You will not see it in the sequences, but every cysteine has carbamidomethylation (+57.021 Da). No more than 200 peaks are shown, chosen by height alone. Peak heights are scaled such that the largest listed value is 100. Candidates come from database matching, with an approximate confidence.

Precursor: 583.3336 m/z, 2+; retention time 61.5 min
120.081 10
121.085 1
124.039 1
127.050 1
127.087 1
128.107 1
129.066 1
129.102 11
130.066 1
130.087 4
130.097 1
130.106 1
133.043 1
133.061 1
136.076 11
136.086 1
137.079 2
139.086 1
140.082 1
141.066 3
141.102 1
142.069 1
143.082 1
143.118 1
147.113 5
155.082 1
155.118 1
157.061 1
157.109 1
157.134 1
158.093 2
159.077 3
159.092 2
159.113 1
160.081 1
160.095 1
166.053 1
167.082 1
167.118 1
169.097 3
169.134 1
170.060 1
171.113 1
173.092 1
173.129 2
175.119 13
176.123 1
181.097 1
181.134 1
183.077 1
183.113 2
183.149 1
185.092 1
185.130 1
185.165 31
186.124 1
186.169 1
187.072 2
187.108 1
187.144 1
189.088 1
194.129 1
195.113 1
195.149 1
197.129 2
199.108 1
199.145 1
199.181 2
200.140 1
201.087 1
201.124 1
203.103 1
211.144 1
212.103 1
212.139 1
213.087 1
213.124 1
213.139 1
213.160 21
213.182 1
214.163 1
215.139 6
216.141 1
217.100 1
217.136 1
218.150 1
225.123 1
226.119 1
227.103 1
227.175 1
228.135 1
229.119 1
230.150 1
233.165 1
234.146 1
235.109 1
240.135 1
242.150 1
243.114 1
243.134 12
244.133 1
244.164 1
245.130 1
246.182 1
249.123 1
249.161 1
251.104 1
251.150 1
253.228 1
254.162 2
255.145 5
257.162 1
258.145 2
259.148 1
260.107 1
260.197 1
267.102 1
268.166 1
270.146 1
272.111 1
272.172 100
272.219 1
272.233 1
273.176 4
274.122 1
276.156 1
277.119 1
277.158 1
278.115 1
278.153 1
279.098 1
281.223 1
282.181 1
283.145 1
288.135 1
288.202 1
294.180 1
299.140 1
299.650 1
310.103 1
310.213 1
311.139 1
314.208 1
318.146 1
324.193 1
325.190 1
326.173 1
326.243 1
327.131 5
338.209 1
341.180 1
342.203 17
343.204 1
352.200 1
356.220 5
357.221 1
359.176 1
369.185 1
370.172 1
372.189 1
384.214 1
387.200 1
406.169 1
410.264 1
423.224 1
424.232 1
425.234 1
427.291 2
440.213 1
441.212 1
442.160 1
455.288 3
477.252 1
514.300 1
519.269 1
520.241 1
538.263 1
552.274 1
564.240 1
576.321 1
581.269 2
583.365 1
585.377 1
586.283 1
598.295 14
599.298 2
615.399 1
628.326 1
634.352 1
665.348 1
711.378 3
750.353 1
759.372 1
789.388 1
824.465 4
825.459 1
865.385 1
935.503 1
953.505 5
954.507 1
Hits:
1. VIELIPNDPR, probability 0.99
Modified residues: none
Monoisotopic mass: 1164.6503 Da
Error: +2.0 ppm
Intensity explained: 67%
Bond coverage: 7 of 9
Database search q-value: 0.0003
Precursor neutral mass: 1164.653 Da
Matched peaks: 157.109 y1-H2O | 158.093 y1-NH3 | 175.119 y1 | 176.123 y1 M+1 | 183.149 int. IP-CO | 185.092 int. DP-CO | 185.165 a2 | 186.169 a2 M+1 | 195.149 b2-H2O | 199.181 int. LI-CO | 211.144 int. IP | 212.103 int. PN | 213.087 int. DP | 213.160 b2 | 214.163 b2 M+1 | 215.139 int. IE-CO | 216.141 int. IE-CO M+1 | 225.123 int. IE-H2O | 227.175 int. LI | 243.134 int. IE | 254.162 y2-H2O | 255.145 y2-NH3 | 272.172 y2 | 273.176 y2 M+1 | 299.650 y5++ | 314.208 a3 | 324.193 b3-H2O | 325.190 int. IPN | 327.131 int. PND | 338.209 int. IEL-H2O | 342.203 b3 | 343.204 b3 M+1 | 356.220 int. IEL | 357.221 int. IEL M+1 | 369.185 y3-H2O | 370.172 y3-NH3 | 387.200 y3 | 427.291 a4 | 440.213 int. IPND | 455.288 b4 | 477.252 y8++ | 581.269 y5-NH3 | 598.295 y5 | 599.298 y5 M+1 | 711.378 y6 | 824.465 y7 | 935.503 y8-H2O | 953.505 y8 | 954.507 y8 M+1

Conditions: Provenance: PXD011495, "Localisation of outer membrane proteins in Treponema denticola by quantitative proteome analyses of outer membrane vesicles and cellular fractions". Sampled organism(s): Treponema denticola ATCC 35405. SDS-PAGE for 6 min, in-gel trypsin digestion, Orbitrap (Q Exactive) LC-MS/MS, label-free quantification with MaxQuant. Experimental condition: strain: ATCC 35405. Enzyme used for proteolysis: trypsin. Spectra were acquired by HCD fragmentation; the instrument was Q Exactive.